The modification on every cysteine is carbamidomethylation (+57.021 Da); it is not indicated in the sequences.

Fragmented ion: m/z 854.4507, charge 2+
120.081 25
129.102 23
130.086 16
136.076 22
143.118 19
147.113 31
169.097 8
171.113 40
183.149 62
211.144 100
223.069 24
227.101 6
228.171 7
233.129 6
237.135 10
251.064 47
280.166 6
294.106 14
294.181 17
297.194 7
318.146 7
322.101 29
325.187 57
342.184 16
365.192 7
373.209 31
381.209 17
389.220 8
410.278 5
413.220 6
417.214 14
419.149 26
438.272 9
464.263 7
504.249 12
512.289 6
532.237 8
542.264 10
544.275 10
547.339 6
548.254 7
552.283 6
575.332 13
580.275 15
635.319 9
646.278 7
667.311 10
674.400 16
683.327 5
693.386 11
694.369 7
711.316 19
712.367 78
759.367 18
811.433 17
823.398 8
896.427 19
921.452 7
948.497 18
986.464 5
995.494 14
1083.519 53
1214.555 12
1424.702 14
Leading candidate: AVIPLMPYGVYMPEK, probability 99%
Modified residues: none
Formula: C81H126N16O20S2
Monoisotopic mass: 1706.8776 Da
Explained intensity: 32%
Bond coverage: 10 of 14
Source protein: Uncharacterized helicase C28H8.3 (C28H8.3, Q09475)
Location: 1007-1021
Taxon: Caenorhabditis elegans
Labelled peaks: {"y1-H2O+": 129.10, "y1-NH3+": 130.09, "imm. Y": 136.08, "a2+": 143.12, "y1+": 147.11, "b2+": 171.11, "int PYG": 318.15, "int PLM": 342.18, "y3+": 373.21, "int PYGV": 417.21, "y4+": 504.25, "y9++": 542.26, "int PYGVY": 580.28, "y5+": 667.31, "int PYGVYM": 711.32, "y7+": 823.40, "y8+": 986.46, "y9+": 1083.52, "y10+": 1214.56, "y12+": 1424.70}

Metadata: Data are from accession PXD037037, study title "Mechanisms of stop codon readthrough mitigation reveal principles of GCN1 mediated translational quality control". The study's record names Caenorhabditis elegans and Homo sapiens. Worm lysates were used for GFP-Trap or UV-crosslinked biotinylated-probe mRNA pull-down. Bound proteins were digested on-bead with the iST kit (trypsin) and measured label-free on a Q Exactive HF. Proteins were subjected to digestion with trypsin. The mass spectrometer used was Q Exactive HF, with HCD as the fragmentation method.